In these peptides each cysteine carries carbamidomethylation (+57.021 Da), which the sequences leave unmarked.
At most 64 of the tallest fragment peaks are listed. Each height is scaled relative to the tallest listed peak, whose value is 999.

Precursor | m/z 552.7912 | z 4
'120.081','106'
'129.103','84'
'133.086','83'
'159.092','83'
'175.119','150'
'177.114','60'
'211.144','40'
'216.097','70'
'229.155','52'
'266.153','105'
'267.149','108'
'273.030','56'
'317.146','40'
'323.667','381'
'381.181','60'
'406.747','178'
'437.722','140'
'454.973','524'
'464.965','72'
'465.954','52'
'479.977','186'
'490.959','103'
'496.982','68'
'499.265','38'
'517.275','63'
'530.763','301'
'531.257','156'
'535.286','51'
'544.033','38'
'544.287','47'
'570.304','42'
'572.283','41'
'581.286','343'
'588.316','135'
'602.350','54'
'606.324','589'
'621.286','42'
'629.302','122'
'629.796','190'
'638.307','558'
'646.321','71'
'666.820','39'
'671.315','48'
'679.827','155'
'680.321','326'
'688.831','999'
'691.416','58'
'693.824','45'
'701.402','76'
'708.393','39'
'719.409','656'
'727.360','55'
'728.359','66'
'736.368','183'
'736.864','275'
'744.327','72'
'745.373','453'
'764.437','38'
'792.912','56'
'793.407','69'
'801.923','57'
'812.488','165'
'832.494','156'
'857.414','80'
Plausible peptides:
#1 KGFTTAILTNTWLDDRAER (confidence 99%)
Calculated mass: 2207.1335 Da; Intensity explained: 74%; Protein: Bifunctional epoxide hydrolase 2 (EPHX2, P34913); Residues: 115-133; Residues whose order the peaks leave open: K1-T5, R16-E18
What each peak is: 120.08: Imm-F; 159.09: Imm-W; 175.12: y1; 216.10: internal TN; 266.15: y4++; 317.15: internal TNT; 323.67: y5++; 381.18: y6++; 437.72: y7++; 517.28: b5-H2O; 530.76: y8++; 535.29: b5; 572.28: y9-H2O++; 581.29: y9++; 588.32: b6-H2O; 606.32: b6; 629.30: y5-NH3; 629.80: y10-NH3++; 638.31: y10++; 646.32: y5; 679.83: y11-H2O++; 680.32: y11-NH3++; 688.83: y11++; 691.42: a7; 701.40: b7-H2O; 719.41: b7; 736.37: y12-H2O++; 736.86: y12-NH3++; 744.33: y6-NH3; 745.37: y12++; 792.91: y13-H2O++; 793.41: y13-NH3++; 801.92: y13++; 832.49: b8; 857.41: y7-NH3

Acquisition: The biological material was derived from Homo sapiens. Peptides were generated by digestion with trypsin. Fragmentation mode: HCD.